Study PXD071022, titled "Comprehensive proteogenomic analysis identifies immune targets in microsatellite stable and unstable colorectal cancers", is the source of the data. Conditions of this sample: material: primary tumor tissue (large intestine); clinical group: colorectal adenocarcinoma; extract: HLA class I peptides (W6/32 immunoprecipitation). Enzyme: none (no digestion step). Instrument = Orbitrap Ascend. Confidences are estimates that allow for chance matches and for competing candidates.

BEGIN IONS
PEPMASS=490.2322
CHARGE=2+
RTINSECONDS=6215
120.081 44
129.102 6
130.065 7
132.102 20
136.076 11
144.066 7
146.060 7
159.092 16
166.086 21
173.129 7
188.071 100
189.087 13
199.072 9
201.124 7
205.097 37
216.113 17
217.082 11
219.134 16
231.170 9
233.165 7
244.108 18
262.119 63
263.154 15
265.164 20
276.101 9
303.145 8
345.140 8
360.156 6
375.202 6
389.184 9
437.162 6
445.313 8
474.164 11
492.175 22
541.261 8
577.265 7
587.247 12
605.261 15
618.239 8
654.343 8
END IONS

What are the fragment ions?
205.097: y1 +W
262.119: y2 +G
375.202: y3 +L
217.082: b2 +DT
345.140: b4 +AG
492.175: b5 +M(ox)
605.261: b6 +I
244.108: y2-H2O
199.072: b2-H2O
474.164: b5-H2O
541.261: b6-CH4SO
587.247: b6-H2O
654.343: b7-CH4SO
189.087: a2
577.265: a6
276.101: internal AGM(ox)
389.184: internal AGM(ox)I
159.092: immonium W

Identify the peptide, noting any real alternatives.
DTAGM(ox)ILGW
Confidence in the match: 99%

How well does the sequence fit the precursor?
Referenced to the computed m/z of 490.2313, the error is +1.8 ppm.